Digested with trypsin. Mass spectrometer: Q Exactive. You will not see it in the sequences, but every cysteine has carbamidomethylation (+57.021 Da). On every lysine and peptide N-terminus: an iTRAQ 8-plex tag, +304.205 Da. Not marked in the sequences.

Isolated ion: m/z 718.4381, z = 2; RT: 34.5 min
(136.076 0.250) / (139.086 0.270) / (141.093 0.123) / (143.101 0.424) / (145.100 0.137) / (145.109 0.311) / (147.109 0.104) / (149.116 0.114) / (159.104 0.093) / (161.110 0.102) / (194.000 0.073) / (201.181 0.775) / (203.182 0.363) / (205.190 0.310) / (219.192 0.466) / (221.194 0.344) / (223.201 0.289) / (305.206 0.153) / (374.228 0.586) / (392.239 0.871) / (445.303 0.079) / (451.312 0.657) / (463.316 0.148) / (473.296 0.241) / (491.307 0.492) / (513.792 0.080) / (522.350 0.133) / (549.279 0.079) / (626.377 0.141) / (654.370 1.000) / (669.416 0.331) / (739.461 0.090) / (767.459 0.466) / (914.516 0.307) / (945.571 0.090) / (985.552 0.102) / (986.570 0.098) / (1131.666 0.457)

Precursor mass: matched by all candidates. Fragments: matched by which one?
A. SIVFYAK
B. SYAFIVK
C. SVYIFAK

C

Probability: 99%
Peak assignments:
654.370	b3
392.239	b1
451.312	y1
491.307	b2
767.459	b4
669.416	y3
914.516	b5
136.076	imm Y
473.296	b2-H2O
463.316	a2
626.377	a3
522.350	y2
985.552	b6
739.461	a4
945.571	y5